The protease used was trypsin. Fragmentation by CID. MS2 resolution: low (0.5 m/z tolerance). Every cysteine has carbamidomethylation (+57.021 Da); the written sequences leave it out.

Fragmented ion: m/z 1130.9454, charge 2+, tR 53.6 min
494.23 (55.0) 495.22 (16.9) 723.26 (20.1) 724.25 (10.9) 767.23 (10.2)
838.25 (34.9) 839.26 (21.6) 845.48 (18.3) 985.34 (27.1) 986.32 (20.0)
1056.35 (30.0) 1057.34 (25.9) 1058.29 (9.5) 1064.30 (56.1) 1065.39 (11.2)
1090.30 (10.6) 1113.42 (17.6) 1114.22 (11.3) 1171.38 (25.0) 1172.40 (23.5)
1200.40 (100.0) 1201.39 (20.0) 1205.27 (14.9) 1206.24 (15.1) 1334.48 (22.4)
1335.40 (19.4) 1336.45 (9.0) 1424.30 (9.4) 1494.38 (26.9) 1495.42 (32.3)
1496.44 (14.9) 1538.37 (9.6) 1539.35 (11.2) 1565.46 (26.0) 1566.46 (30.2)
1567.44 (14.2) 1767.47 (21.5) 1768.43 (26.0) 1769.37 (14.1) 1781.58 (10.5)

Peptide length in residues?
Its length is 19 residues.

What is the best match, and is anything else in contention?
YGEMSQACYDAFDNDPYSK (almost certain, 99%)

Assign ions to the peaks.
{"494.23": "y4", "495.22": "y4 isotope", "723.26": "y6", "724.25": "y6 isotope", "767.23": "b7", "838.25": "y7", "839.26": "y7 isotope", "985.34": "y8", "986.32": "y8 isotope", "1056.35": "y9", "1090.30": "b9", "1171.38": "y10", "1205.27": "b10", "1334.48": "y11", "1335.40": "y11 isotope", "1494.38": "y12", "1538.37": "b13", "1539.35": "b13 isotope", "1565.46": "y13", "1566.46": "y13 isotope", "1767.47": "b15", "1768.43": "b15 isotope"}

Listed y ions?
y4, y6, y7, y8, y9, y10, y11, y12 and y13.

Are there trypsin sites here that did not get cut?
There are none.